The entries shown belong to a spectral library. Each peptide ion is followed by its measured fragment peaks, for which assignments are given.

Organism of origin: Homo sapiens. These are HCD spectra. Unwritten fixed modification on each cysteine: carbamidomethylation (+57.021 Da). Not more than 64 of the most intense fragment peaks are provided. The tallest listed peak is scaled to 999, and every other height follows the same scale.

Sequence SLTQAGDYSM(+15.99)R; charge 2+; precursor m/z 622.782
  pico 815.33 intens. 999 y(7)
  pico 173.13 intens. 958 a(2)
  pico 744.29 intens. 729 y(6)
  pico 201.12 intens. 530 b(2)
  pico 751.34 intens. 481 y(7)-64
  pico 230.11 intens. 447 internal TQ
  pico 680.29 intens. 410 y(6)-64
  pico 943.39 intens. 330 y(8)
  pico 572.24 intens. 219 y(4)
  pico 1044.42 intens. 204 y(9)
  pico 980.44 intens. 184 y(9)-64
  pico 463.19 intens. 183 y(8)-18^2+
  pico 119.08 intens. 152
  pico 879.38 intens. 128
  pico 862.36 intens. 106
  pico 522.72 intens. 99 y(9)^2+
  pico 508.25 intens. 99 y(4)-64
  pico 284.16 intens. 98 b(3)-18
  pico 409.19 intens. 97 y(3)
  pico 412.22 intens. 93 b(4)-18
  pico 302.17 intens. 89 b(3)
  pico 301.15 intens. 87 internal TQA
  pico 926.36 intens. 86 y(8)-17
  pico 613.82 intens. 86
  pico 483.68 intens. 80
  pico 1218.88 intens. 78
  pico 687.26 intens. 77
  pico 514.22 intens. 77
  pico 605.26 intens. 76
  pico 195.08 intens. 71
  pico 505.19 intens. 68
  pico 301.18 intens. 62
  pico 189.13 intens. 62
  pico 681.29 intens. 61
  pico 113.38 intens. 59
  pico 101.78 intens. 58
  pico 505.12 intens. 56
  pico 483.25 intens. 55 b(5)-18
  pico 825.10 intens. 55
  pico 157.24 intens. 53
  pico 664.69 intens. 53
  pico 1250.24 intens. 52
  pico 844.75 intens. 51
  pico 919.07 intens. 51
  pico 891.32 intens. 51
  pico 276.63 intens. 50
  pico 1035.59 intens. 50
  pico 556.48 intens. 49
  pico 314.91 intens. 47
  pico 207.45 intens. 47
  pico 257.58 intens. 47
  pico 195.01 intens. 46
  pico 173.06 intens. 45
  pico 229.24 intens. 42
  pico 300.47 intens. 42
  pico 143.68 intens. 41
Probability correct: 99%

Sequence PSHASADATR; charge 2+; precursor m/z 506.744
  pico 691.34 intens. 999 y(7)
  pico 620.30 intens. 754 y(6)
  pico 110.07 intens. 455 imm H
  pico 347.21 intens. 423 y(3)
  pico 414.70 intens. 394 y(8)^2+
  pico 209.10 intens. 241 internal HA
  pico 225.10 intens. 161 internal SH
  pico 175.12 intens. 148 y(1)
  pico 533.27 intens. 137 y(5)
  pico 828.40 intens. 134 y(8)
  pico 448.21 intens. 122
  pico 324.13 intens. 111
  pico 304.14 intens. 95 b(3)-18
  pico 405.70 intens. 91 y(8)-18^2+
  pico 458.22 intens. 81 y(9)^2+
  pico 462.23 intens. 77 y(4)
  pico 181.11 intens. 73 internal HA-28
  pico 915.44 intens. 71 y(9)
  pico 454.21 intens. 68
  pico 673.33 intens. 65 y(7)-18
  pico 419.70 intens. 62
  pico 296.14 intens. 58 internal SHA
  pico 337.19 intens. 53
  pico 322.15 intens. 51 b(3)
  pico 302.13 intens. 51
  pico 138.07 intens. 47
  pico 482.20 intens. 46
  pico 157.10 intens. 41 a(2)
  pico 602.29 intens. 41 y(6)-18
  pico 306.12 intens. 40
  pico 278.13 intens. 37 internal SHA-18
  pico 158.09 intens. 36 y(1)-17
  pico 205.07 intens. 35
  pico 320.14 intens. 34
  pico 259.14 intens. 32 y(2)-17
  pico 674.32 intens. 32
  pico 907.41 intens. 31
  pico 393.19 intens. 31 b(4)
  pico 208.07 intens. 30
  pico 497.74 intens. 30 precursor-18^2+
  pico 666.28 intens. 30 b(7)
  pico 294.12 intens. 30
  pico 179.09 intens. 30
  pico 207.09 intens. 28 internal SH-18
  pico 185.09 intens. 27 b(2)
  pico 235.09 intens. 24
  pico 365.20 intens. 18 a(4)
  pico 268.14 intens. 18
  pico 445.21 intens. 17 y(4)-17
  pico 414.65 intens. 16
  pico 330.18 intens. 16 y(3)-17
  pico 248.12 intens. 15
  pico 463.21 intens. 15
  pico 274.10 intens. 15 internal SAD
  pico 301.06 intens. 14
  pico 488.74 intens. 14
  pico 136.09 intens. 14
  pico 300.06 intens. 13
  pico 197.10 intens. 13 internal SH-28
  pico 375.18 intens. 12 b(4)-18
  pico 286.13 intens. 12
  pico 603.28 intens. 12 y(6)-17
  pico 282.05 intens. 12
  pico 499.22 intens. 12
Probability correct: 99%